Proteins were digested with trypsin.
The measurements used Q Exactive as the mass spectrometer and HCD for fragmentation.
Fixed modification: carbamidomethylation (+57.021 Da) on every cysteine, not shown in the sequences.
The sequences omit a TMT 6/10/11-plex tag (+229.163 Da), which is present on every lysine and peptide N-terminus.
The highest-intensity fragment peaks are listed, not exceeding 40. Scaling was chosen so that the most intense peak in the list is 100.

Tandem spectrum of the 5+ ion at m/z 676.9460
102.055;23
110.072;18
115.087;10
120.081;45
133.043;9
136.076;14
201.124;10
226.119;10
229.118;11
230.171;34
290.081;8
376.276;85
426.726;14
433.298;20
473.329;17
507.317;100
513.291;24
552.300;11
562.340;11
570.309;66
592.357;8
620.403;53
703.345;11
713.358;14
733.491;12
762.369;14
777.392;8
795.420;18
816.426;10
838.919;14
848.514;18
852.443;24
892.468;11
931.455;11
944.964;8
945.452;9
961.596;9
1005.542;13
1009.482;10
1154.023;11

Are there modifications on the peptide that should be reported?
None.

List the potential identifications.
GPEGPQGPPGHQGPPGPDECEILDIIMK (confidence 99%)

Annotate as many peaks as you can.
102.06: immonium E, 110.07: immonium H, 133.04: immonium C(cam), 201.12: LD-CO internal, 226.12: PQ internal, 229.12: LD internal, 230.17: whole tag, 290.08: EC internal, 376.28: y(1), 507.32: y(2), 513.29: b(3), 552.30: b(4)-H2O, 570.31: b(4), 620.40: y(3), 713.36: b(13)(2+), 733.49: y(4), 795.42: b(6), 838.92: b(16)(2+), 848.51: y(5), 852.44: b(7), 944.96: b(18)(2+), 961.60: y(6), 1009.48: b(19)(2+), 1154.02: b(21)(2+)

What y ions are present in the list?
y1, y2, y3, y4, y5 and y6.

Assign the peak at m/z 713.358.
The ion observed at m/z 713.358 is b(13)(2+). It represents the first 13 residues (GPEGPQGPPGHQG), charge 2+.

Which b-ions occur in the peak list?
b3, b4, b6, b7, b13, b16, b18, b19 and b21.

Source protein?
Collagen alpha-1(VI) chain (COL6A1, P12109), residues 575 to 602.